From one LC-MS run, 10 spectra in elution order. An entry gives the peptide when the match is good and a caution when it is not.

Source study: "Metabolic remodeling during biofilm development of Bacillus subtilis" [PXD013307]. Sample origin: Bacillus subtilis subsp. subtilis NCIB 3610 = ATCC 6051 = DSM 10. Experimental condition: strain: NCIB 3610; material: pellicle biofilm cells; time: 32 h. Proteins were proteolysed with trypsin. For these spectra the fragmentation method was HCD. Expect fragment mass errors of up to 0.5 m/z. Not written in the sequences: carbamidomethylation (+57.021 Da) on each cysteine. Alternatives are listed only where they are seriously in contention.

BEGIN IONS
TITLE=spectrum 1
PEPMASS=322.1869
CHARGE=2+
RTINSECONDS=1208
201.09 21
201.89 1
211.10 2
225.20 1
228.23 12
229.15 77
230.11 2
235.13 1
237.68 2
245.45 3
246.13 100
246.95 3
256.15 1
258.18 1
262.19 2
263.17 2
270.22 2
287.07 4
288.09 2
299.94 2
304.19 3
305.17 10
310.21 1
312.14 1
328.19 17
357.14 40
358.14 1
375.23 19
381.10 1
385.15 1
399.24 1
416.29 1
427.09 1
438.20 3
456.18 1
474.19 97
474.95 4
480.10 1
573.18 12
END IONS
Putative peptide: not identified

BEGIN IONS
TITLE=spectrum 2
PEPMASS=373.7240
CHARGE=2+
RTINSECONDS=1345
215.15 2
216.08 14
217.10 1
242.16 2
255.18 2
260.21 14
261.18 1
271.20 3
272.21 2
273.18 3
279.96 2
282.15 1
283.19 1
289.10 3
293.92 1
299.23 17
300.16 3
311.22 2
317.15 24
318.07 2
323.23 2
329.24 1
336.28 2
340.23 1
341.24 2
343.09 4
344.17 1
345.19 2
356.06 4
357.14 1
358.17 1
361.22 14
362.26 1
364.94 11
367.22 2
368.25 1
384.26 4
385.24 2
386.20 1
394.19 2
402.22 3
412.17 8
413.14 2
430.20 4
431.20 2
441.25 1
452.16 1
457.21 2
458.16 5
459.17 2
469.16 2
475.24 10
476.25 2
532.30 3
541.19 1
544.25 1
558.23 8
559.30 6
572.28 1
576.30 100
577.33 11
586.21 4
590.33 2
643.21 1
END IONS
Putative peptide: GITNTLK (90%)
Chemical formula: C32H59N9O11
Theoretical neutral mass: 745.4334 Da
Intensity explained: 52%
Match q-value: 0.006
Taxon: Bacillus subtilis
Matched peaks: y5 = 576.30 | y3 = 361.22 | y2 = 260.21 | p-H2O²⁺ = 364.94 | y5 M+1 = 577.33 | y4 = 475.24 | y5-H2O = 558.23 | y4-NH3 = 458.16 | y2-H2O = 242.16 | y4 M+1 = 476.25 | y3 M+1 = 362.26

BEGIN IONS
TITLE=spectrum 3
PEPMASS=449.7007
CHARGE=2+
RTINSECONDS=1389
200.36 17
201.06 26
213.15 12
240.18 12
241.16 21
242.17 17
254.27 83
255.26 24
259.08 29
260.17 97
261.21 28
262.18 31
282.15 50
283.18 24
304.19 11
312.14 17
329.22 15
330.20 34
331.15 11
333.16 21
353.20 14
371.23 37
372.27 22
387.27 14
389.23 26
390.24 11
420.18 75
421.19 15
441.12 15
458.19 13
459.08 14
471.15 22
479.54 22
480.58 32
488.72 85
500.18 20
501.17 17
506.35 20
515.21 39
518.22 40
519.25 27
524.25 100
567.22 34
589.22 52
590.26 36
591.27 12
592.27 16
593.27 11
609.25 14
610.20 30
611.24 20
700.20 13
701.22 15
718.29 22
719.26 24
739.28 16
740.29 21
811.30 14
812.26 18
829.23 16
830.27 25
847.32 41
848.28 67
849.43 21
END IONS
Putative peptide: unidentified

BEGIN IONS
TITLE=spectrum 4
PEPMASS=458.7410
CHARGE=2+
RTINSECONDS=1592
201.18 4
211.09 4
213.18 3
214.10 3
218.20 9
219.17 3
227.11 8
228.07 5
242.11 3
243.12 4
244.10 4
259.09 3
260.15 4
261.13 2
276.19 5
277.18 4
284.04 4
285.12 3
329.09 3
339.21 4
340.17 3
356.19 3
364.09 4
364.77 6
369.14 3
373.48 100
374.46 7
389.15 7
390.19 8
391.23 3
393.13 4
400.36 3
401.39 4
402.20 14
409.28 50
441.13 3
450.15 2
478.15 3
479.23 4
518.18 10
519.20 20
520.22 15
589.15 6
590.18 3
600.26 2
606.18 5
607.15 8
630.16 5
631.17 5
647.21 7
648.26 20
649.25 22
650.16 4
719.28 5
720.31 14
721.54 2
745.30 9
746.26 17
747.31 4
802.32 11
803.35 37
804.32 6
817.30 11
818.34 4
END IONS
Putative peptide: none found

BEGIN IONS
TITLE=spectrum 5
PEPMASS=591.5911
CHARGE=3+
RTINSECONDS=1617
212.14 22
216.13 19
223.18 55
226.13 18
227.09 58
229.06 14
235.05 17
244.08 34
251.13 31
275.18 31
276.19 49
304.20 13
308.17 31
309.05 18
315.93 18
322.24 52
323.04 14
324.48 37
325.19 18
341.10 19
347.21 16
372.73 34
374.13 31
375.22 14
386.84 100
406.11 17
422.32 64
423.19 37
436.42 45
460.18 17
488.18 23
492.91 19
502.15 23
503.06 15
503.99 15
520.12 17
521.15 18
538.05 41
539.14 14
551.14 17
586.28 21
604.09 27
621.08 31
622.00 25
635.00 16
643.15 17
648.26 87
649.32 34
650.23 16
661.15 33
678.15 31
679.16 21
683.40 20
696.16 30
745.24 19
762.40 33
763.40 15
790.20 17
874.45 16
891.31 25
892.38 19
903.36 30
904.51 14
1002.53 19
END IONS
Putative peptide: no reliable match

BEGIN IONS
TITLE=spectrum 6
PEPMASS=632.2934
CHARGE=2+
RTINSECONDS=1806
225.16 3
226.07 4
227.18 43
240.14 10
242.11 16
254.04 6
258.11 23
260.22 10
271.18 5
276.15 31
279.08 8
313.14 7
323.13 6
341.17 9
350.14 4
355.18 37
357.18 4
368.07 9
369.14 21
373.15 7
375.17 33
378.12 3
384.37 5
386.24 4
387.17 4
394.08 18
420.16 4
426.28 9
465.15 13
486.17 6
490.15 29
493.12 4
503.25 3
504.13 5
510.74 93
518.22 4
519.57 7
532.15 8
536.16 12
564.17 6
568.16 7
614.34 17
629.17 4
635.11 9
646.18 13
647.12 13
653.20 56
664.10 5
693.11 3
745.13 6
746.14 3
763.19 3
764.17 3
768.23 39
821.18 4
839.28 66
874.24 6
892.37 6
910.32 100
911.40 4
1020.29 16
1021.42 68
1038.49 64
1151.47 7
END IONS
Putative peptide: no peptide assigned

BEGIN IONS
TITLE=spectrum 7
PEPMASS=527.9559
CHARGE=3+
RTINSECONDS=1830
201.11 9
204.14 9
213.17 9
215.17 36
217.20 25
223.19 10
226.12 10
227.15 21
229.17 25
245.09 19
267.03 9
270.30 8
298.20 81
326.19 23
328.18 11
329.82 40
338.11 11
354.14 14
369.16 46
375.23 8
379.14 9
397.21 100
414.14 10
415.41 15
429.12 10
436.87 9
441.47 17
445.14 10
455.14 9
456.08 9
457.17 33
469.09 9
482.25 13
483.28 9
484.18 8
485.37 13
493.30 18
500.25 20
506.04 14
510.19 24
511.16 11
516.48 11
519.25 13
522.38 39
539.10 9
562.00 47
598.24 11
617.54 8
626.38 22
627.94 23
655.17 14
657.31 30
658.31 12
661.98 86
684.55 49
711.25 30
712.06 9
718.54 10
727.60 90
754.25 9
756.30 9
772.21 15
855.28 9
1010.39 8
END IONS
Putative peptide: KMAEHIVDLVRDR (98%)
Chemical formula: C67H116N22O20S
Theoretical neutral mass: 1580.8457 Da
Intensity explained: 24%
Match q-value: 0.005
Taxon: Bacillus subtilis
Matched peaks: y12²⁺ = 727.60 | y11²⁺ = 661.98 | y9²⁺ = 562.00 | p-H2O³⁺ = 522.38 | y10²⁺ = 626.38 | y8²⁺ = 493.30 | b9²⁺ = 519.25 | y7²⁺ = 436.87

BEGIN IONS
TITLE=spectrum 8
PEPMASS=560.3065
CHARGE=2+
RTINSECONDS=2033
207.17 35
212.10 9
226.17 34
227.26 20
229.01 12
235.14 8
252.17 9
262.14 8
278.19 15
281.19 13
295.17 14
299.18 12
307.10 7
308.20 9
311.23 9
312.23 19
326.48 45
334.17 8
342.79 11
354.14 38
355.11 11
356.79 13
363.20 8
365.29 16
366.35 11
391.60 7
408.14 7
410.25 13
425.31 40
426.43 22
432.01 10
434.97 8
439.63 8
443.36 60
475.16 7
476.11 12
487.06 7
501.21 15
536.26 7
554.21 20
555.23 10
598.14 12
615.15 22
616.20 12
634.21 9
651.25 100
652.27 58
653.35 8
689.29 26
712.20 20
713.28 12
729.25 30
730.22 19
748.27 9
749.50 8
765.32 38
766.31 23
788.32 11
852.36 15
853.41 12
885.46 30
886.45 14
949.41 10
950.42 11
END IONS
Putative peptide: unassigned

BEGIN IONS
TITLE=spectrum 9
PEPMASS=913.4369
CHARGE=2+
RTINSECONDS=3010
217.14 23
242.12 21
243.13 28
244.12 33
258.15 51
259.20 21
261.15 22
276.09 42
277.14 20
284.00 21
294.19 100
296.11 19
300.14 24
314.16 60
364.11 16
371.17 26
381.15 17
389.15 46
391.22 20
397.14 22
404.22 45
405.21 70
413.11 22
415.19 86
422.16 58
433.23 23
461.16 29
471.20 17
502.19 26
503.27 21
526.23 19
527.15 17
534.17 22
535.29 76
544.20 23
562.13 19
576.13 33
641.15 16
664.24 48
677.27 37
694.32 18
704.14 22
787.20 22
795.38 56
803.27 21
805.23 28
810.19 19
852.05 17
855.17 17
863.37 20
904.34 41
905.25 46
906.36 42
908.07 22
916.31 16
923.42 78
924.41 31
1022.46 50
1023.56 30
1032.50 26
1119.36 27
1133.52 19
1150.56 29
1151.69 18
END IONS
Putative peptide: TPTDFDQVQMQIQFK (90%)
Chemical formula: C81H124N20O26S
Theoretical neutral mass: 1824.8716 Da
Intensity explained: 34%
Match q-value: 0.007
Taxon: Bacillus subtilis
Matched peaks: y2 = 294.19 | b4 = 415.19 | y4 = 535.29 | y3-NH3 = 405.21 | y3 = 422.16 | y3-H2O = 404.22 | y2-H2O = 276.09 | b6 = 677.27 | b7 = 805.23 | b9 = 1032.50 | b3 = 300.14 | b5-H2O = 544.20 | b7-H2O = 787.20 | a5 = 534.17 | b4-H2O = 397.14 | b5 = 562.13

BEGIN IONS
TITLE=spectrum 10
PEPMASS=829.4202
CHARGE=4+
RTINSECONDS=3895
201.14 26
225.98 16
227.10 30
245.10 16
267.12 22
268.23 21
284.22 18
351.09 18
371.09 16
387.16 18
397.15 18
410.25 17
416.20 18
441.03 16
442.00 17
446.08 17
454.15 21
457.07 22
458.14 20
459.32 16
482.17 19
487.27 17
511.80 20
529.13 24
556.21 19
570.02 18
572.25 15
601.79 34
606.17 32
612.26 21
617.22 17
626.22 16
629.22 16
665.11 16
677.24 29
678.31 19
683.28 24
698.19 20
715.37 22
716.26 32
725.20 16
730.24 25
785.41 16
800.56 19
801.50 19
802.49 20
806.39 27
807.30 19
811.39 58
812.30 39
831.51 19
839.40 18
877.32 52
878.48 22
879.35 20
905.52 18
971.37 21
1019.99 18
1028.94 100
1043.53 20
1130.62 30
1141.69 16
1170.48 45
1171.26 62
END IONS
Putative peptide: none found